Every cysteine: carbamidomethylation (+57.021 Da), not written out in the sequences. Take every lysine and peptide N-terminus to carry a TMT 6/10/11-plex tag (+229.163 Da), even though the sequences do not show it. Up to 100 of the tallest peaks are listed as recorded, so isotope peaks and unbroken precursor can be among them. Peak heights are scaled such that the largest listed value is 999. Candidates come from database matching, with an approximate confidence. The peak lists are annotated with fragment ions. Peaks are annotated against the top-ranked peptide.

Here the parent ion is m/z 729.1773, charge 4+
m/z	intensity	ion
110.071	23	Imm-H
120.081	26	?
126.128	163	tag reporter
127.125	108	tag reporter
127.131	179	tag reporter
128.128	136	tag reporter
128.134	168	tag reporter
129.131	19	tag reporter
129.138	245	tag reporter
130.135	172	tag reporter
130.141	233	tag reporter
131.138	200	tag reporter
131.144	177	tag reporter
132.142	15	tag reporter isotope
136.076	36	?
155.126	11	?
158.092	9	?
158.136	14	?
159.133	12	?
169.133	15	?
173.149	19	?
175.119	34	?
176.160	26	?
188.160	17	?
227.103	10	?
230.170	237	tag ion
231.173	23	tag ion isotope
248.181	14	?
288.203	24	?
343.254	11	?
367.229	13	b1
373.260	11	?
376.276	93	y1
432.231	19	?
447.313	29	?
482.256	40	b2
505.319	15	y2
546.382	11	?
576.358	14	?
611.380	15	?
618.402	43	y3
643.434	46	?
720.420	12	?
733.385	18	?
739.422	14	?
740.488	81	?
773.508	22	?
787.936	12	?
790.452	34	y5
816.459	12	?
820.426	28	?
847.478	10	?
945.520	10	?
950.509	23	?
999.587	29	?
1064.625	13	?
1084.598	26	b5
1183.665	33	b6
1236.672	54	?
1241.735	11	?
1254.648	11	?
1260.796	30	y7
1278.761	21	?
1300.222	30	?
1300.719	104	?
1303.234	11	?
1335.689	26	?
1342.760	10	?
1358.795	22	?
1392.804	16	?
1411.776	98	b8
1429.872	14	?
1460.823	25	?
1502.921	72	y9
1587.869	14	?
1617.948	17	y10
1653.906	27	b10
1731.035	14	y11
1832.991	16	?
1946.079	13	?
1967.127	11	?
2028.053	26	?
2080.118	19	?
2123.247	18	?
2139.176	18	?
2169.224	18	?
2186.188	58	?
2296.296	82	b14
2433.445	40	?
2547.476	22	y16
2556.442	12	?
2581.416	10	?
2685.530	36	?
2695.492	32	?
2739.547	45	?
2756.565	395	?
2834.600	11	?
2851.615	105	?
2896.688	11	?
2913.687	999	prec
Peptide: HDMNKVLDLELKGDIEK (confident, 99%)
Modified residues: only the fixed ones
Elemental formula: C118[13C]16H225N27[15N]4O37S
Calculated monoisotopic mass: 2912.6817 Da
Error: -0.5 ppm
Explained intensity: 66%
Protein: Annexin A1 (ANXA1, P04083)
Position in protein: 246-262
Taxon: Homo sapiens
Neutral mass: 2912.680 Da
Residues whose order the peaks leave open: M3-K5, L9-E10, L11-K12, G13-D14

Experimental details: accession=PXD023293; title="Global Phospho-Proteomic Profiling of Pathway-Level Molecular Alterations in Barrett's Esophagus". Organism of origin: Homo sapiens. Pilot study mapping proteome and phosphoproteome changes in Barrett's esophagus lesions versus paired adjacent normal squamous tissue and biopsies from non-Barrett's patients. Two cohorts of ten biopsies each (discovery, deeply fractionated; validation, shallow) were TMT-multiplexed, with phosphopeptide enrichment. Digestion enzyme: trypsin. Tandem mass spectra were obtained on Q Exactive HF-X. The software merged each recognised isotope cluster into one peak at charge 1.